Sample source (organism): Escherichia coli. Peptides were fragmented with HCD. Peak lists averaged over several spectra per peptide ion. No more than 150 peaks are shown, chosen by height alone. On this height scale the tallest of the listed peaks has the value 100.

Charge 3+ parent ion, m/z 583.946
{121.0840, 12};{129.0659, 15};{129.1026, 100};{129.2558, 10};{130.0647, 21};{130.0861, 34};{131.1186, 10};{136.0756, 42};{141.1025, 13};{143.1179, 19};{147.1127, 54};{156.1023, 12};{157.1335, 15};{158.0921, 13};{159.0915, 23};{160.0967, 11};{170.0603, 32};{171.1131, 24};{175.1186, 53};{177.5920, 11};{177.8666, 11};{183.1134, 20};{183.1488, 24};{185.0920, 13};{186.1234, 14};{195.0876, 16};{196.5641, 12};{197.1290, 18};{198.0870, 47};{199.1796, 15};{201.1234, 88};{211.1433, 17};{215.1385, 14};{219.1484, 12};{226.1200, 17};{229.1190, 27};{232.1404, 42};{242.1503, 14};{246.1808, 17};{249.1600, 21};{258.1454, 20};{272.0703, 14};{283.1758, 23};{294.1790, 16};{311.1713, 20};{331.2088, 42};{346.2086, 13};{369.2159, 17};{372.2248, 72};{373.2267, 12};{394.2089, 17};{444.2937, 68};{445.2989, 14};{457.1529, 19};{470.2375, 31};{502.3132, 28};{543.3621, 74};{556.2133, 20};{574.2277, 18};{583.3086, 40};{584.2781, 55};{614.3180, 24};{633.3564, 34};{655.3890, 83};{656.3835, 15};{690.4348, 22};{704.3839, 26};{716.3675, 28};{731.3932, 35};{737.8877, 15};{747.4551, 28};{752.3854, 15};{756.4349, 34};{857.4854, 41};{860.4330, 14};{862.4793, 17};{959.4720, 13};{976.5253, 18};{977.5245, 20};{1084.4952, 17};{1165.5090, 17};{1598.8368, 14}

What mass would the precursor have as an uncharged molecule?
The expression (m/z − 1.00728) × 3 evaluates to 1748.816 Da.

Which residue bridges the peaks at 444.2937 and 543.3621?
Difference 99.0684, in line with valine (V) (residue mass 99.0684).

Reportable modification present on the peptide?
Yes, this peptide carries carbamidomethylation on C2 and deamidation on N9.

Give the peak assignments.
{"158.0921": "y1-NH3", "175.1186": "y1", "232.1404": "y2", "272.0703": "b2-H2O", "331.2088": "y3", "444.2937": "y4", "445.2989": "y4 M+1", "457.1529": "b4-H2O", "543.3621": "y5", "556.2133": "b5-H2O", "574.2277": "b5", "690.4348": "y6", "747.4551": "y7", "862.4793": "y8", "976.5253": "y9", "977.5245": "y9 M+1"}

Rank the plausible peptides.
EC[Carbamidomethyl]ANVAENN[Deamidated]GFVLVGR
Est. probability: 95%

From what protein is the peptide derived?
Uncharacterized protein YffR (yffR, P76549), residues 109 to 124.

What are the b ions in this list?
b5.

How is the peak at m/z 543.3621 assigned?
m/z 543.3621 corresponds to y5, i.e. the last 5 residues (VLVGR), charge 1+.

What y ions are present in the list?
y1, y2, y3, y4, y5, y6, y7, y8 and y9.